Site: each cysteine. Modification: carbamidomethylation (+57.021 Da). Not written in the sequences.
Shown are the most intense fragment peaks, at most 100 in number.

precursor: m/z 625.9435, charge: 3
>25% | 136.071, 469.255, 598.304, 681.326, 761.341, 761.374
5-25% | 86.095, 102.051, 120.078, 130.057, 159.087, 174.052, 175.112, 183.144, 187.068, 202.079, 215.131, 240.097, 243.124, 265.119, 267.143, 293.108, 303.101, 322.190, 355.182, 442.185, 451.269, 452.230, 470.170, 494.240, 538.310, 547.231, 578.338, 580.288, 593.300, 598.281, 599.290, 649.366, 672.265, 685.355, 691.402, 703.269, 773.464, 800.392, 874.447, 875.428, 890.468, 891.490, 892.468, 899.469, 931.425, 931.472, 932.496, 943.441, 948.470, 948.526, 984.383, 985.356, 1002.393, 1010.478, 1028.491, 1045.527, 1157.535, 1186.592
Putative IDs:
#1 NSEGWEQNGLYEFFR (secure)
Modified residues: none
Precursor mass error: -7.3 ppm
Matched intensity: 38%
Backbone bonds with an ion: 9 of 14
Neutral mass: 1874.809 Da
Order not fixed by the main ion series: N1-S2, E3-E6, F14-R15
Fragment matches: 86.095 imm(L/I) | 120.078 imm(F) | 202.079 b2 | 322.190 y2 | 452.230 y3-NH3 | 469.255 y3 | 580.288 y4-H2O | 598.304 y4 | 703.269 b6 | 761.374 y5 | 874.447 y6 | 931.472 y7 | 984.383 b9-H2O | 985.356 b9-NH3 | 1002.393 b9 | 1028.491 y8-NH3 | 1045.527 y8

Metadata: The sample is from Homo sapiens. Protein digestion was performed with trypsin. The peptides were measured on TripleTOF 5600.